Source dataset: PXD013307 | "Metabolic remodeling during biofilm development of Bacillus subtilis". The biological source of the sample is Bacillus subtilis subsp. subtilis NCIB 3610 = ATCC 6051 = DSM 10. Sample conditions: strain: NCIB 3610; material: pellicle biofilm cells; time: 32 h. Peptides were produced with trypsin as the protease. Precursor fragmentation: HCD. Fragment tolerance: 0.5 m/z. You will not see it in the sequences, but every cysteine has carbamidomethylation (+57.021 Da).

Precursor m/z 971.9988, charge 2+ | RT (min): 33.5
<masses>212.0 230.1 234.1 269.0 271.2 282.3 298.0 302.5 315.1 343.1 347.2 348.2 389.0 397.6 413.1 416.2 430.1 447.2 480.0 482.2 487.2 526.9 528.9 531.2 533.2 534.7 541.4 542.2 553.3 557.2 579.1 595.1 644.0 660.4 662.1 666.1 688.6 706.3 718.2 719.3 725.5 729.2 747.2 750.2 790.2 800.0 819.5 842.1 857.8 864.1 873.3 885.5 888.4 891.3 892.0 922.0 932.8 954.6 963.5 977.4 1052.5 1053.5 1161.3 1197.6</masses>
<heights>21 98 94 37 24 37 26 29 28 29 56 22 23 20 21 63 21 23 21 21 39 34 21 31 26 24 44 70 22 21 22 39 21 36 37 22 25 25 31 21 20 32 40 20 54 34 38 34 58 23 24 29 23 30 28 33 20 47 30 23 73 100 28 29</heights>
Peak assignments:
| m/z | ion |
|---|---|
| 234.1 | y(2) +SK |
| 347.2 | y(3) +I |
| 533.2 | y(5) +SV |
| 747.2 | y(7) +TL |
| 1052.5 | y(10) +PAH |
| 526.9 | y(10)++ |
| 230.1 | b(2) +TK |
| 416.2 | b(3) +W |
| 531.2 | b(4) +D |
| 790.2 | b(7) +SDG |
| 891.3 | b(8) +T |
| 212.0 | b(2)-H2O |
| 873.3 | b(8)-H2O |
Best match: TKWDSDGTPAHTLSVISK, confident, 99%
PTMs: none | Mass error: +1.8 ppm | Matched intensity: 29% | Cleavages seen: 9 of 17 | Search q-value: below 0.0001 | Observed mass: 1941.983 Da | Order not shown by the fragments: T1-K2, S5-G7, P9-H11, T12-L13, S14-V15, S17-K18